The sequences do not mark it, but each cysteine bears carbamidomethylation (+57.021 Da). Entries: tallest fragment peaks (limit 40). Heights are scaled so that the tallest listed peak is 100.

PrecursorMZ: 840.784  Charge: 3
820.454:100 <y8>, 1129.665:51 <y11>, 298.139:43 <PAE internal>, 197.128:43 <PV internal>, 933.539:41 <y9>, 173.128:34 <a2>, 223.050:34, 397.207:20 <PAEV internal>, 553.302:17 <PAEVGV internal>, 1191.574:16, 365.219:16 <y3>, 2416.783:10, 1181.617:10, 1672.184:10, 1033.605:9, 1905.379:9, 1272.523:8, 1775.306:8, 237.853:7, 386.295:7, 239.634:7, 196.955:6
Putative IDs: {"SIPAEVGVAGTFFDPVLGEAVVFAK": 0.60}

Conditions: The sample is from Nitrososphaera viennensis EN76. Sample conditions: strain: EN76; material: cells; treatment: copper limitation (TETA chelator); time: 13 days; extract: TRIzol protein extract. Digested with trypsin. Tandem mass spectra were obtained on Q Exactive Plus. Processing: isotope clusters collapsed and converted to charge 1; other peaks left as measured.